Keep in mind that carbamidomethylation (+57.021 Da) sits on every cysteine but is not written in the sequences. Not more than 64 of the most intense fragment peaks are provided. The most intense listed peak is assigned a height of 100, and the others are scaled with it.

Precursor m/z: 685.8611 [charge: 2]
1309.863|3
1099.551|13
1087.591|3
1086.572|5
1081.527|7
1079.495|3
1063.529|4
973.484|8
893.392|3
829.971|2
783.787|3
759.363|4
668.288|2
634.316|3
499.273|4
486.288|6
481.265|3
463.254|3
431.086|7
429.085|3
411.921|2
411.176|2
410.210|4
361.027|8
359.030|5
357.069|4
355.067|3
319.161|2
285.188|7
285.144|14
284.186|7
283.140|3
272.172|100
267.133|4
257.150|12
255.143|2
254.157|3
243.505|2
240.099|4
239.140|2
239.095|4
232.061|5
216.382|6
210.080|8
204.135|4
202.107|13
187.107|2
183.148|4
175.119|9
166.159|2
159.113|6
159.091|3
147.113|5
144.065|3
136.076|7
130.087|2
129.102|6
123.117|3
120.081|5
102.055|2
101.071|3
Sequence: (ac)-ELLTLDEKDPR
P(correct): 80%
Could also be: none
Neutral mass: 1369.708 Da
Fragment assignments: 102.055 imm(E), 144.065 a1, 175.119 y1, 255.143 y2-17, 257.150 a2, 267.133 b2-18, 272.172 y2, 285.144 b2, 481.265 b4-18, 499.273 b4, 759.363 y6, 1086.572 y9, 1099.551 b9

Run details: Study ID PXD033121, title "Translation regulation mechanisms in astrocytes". Organism(s): Mus musculus. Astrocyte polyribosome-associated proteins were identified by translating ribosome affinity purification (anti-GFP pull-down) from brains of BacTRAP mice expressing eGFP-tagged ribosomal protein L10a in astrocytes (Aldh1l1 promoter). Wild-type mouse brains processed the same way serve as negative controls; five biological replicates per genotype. Protein digestion was performed with trypsin. Peptides were fragmented with HCD and the spectra were recorded on Q Exactive HF.